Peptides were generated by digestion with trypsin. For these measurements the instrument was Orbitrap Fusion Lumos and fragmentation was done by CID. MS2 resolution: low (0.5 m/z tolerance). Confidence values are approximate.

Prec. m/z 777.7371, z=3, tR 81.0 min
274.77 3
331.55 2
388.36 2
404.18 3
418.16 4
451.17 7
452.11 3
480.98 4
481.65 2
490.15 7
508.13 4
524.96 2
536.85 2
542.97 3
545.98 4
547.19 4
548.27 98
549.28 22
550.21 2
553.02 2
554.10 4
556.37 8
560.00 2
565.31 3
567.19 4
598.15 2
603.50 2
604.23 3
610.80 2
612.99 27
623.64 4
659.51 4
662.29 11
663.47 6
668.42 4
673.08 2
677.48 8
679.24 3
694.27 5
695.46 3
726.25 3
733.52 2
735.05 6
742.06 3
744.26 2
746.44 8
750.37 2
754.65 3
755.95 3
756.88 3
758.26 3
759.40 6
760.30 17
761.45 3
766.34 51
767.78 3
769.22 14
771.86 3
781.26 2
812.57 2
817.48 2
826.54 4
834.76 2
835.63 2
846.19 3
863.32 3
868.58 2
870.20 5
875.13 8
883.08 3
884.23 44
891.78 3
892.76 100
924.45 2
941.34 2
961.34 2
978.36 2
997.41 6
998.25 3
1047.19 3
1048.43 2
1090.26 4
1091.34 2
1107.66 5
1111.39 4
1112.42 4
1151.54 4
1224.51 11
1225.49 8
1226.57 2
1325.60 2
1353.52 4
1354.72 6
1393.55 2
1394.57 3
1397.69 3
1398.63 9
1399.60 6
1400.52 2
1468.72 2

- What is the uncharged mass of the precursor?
  The neutral mass is 2330.189 Da, from (m/z − 1.00728) × 3.

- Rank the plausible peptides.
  {"(tmtpro)-LFESSENIEDSNNPK(tmtpro)": "99%"}

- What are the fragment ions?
  b1 (418.16); y1 (451.17); y2 (548.27); y2+i (549.28); b7^2 (556.37); b2 (565.31); y8^2 (610.80); b8^2 (612.99); y3 (662.29); y3+i (663.47); b9^2 (677.48); b3 (694.27); b11-H2O^2 (769.22); y5 (863.32); y13^2 (884.23); b13^2 (892.76); y6-NH3 (961.34); y6 (978.36); b6 (997.41); b6+i (998.25); b7 (1111.39); b8 (1224.51); b8+i (1225.49); b9 (1353.52); b10 (1468.72)

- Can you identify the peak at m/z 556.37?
  m/z 556.37 = b7^2; the first 7 residues (LFESSEN), charge 2+.

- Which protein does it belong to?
  Protein EVI2B (EVI2B, P34910), residues 291 to 305.

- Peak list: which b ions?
  b1, b2, b3, b6, b7, b8, b9, b10 and b13.

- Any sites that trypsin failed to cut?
  No.